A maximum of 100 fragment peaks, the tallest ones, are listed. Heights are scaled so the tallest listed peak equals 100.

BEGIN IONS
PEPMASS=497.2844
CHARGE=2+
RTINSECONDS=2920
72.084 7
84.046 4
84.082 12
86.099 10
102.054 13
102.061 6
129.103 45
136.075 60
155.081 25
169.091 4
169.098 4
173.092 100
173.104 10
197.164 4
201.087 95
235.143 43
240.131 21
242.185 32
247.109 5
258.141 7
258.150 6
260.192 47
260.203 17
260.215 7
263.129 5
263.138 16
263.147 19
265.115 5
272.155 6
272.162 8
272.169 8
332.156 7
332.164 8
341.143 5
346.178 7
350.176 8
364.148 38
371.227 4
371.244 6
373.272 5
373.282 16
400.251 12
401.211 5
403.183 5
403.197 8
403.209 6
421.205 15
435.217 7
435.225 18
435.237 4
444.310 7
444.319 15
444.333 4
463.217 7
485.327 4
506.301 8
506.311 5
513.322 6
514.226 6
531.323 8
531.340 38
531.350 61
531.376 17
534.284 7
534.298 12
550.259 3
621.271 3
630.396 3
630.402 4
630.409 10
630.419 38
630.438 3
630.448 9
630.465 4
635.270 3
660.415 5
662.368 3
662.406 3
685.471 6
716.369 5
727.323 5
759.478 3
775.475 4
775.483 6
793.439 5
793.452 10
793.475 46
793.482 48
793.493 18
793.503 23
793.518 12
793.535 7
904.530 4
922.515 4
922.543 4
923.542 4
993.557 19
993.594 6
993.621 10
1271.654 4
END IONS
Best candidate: AEYVSALKL [99%]
PTMs: none
Chemical formula: C46H76N10O14
Cleavages seen: 7 of 8
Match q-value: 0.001
Protein's organism: Homo sapiens
Fragment annotation:
173.092	a2
201.087	b2
531.350	y5
136.075	immonium Y
793.482	y7
260.192	y2
630.419	y6
364.148	b3
242.185	y2-H2O
993.557	precursor
435.225	a4
373.282	y3
421.205	internal YVSA
444.319	y4
102.054	immonium E
84.082	immonium K-NH3
86.099	immonium L/I
272.162	internal SAL
463.217	b4
716.369	b7-H2O
371.227	internal VSAL
922.515	y8
904.530	y8-H2O
775.475	y7-H2O
550.259	b5

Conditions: Species sampled: Homo sapiens. Sample details: strain: LCL 721.220; material: B-lymphoblast cell line; genotype: HLA-B*44:05 W147A mutant with tapasin; extract: MHC class I immunoaffinity purified peptides, acid eluted; fraction: 1. Digestion: none; peptides measured without protease treatment. Acquisition was done on TripleTOF 5600.